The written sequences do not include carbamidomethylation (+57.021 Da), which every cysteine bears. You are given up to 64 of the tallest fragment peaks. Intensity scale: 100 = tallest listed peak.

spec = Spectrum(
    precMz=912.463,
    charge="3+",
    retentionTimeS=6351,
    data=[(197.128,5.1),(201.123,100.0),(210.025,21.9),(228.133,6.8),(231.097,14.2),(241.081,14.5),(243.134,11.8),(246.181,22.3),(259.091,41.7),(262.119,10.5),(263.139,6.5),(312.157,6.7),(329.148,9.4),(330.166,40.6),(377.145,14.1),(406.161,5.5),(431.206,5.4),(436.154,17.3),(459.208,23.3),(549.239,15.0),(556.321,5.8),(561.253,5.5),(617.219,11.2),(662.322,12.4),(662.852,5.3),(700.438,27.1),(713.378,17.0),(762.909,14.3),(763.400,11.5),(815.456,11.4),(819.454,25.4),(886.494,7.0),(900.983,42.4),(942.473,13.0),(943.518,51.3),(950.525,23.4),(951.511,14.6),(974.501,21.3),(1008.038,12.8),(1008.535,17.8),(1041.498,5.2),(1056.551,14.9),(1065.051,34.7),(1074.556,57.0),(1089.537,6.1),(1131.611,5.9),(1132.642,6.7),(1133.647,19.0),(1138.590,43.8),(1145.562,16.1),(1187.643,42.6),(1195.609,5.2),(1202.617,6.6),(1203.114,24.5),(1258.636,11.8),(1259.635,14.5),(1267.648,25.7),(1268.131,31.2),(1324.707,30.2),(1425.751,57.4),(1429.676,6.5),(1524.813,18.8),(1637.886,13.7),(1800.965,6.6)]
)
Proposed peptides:
  SLEEFNDVYLVTHLMGADLNNIVK as its M+1 isotope (90%)
Molecular formula: C122H192N30O39S; Monoisotopic mass: 2733.3684 Da; Bond coverage: 18 of 23; Protein: Mitogen-activated protein kinase 14 (MAPK14, Q16539); Species: Homo sapiens; Measured neutral mass: 2734.367 Da (M+1 peak); Order not fixed by the main ion series: S1-L2, L19-I22, V23-K24
Ions assigned:
b2	201.123
LN internal	228.133
EE-28 internal	231.097
EE-18 internal	241.081
LE internal	243.134
y2	246.181
EE internal	259.091
FN internal	262.119
VY internal	263.139
b3-18	312.157
NDV internal	329.148
b3	330.166
FND internal	377.145
EEF internal	406.161
b4	459.208
y12(2+)	662.852
y6	700.438
y13(2+)	713.378
y14(2+)	762.909
y7	815.456
y15(2+)	819.454
y8	886.494
y16(2+)	900.983
y9	943.518
y17(2+)	950.525
y18(2+)	1008.038
y18(2+)+i	1008.535
y10-18	1056.551
y19(2+)	1065.051
y10	1074.556
y20(2+)	1138.590
y11	1187.643
y21(2+)	1203.114
y22-18(2+)	1258.636
y22(2+)	1267.648
y12	1324.707
y13	1425.751
y14	1524.813
y15	1637.886
y16	1800.965

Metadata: The sample analysed here came from Homo sapiens. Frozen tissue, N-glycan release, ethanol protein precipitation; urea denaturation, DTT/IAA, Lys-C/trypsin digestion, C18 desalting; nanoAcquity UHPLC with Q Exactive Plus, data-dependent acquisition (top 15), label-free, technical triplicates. The sample: material: lung tissue; clinical group: lung adenocarcinoma tumor; method: nanoLC-MS/MS, Q Exactive Plus, data-dependent, label-free. Digestion of the proteins employed trypsin. Fragmentation = HCD.